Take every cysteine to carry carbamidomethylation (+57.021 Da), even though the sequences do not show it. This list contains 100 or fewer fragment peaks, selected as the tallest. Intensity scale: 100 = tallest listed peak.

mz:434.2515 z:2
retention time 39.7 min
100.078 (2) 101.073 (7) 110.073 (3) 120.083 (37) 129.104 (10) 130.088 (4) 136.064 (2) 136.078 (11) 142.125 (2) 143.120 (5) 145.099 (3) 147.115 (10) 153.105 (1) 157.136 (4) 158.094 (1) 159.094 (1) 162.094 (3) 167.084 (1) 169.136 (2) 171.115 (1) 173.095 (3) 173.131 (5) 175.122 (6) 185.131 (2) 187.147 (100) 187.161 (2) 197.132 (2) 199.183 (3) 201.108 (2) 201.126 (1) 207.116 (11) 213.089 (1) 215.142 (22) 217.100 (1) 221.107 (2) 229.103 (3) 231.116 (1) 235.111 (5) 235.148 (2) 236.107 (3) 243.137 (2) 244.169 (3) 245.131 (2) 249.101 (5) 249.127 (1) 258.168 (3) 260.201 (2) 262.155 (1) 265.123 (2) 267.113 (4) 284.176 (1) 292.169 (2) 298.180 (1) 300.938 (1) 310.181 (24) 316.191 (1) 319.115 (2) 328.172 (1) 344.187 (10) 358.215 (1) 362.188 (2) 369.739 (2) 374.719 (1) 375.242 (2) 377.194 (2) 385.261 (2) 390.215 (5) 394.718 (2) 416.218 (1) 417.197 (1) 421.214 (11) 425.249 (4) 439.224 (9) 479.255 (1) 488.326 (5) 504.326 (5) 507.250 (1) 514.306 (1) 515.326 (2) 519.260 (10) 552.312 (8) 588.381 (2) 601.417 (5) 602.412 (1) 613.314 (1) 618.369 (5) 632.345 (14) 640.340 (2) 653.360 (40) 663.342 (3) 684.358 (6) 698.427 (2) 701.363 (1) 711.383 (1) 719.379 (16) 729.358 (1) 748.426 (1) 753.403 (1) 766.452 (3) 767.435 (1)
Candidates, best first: {"TLTIEYK": 0.99}
PTMs: none
Chemical formula: C40H66N8O13
Calculated mass: 866.4749 Da
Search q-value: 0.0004
Protein's organism: Brochothrix thermosphacta
Peak annotations: y1 +K at 147.12, y2 +Y at 310.18, y3 +E at 439.22, y4 +I at 552.31, y5 +T at 653.36, y6 +L at 766.45, b2 +TL at 215.14, b3 +T at 316.19, y1-H2O at 129.10, y1-NH3 at 130.09, y2-H2O at 292.17, y3-H2O at 421.21, y6-H2O(2+) at 374.72, b2-H2O at 197.13, b3-H2O at 298.18, a2 at 187.15, precursor-H2O(2+) at 425.25, int(IE) at 243.14, int(TIE) at 344.19, int(TIEY) at 507.25, Imm-Y at 136.08

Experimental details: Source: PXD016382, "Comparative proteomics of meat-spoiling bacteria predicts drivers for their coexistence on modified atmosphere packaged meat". Experimental condition: material: bacterial cells; medium: meat simulation medium; time: exponential growth phase. Peptides were generated by digestion with trypsin. These are HCD spectra acquired on Q Exactive HF-X.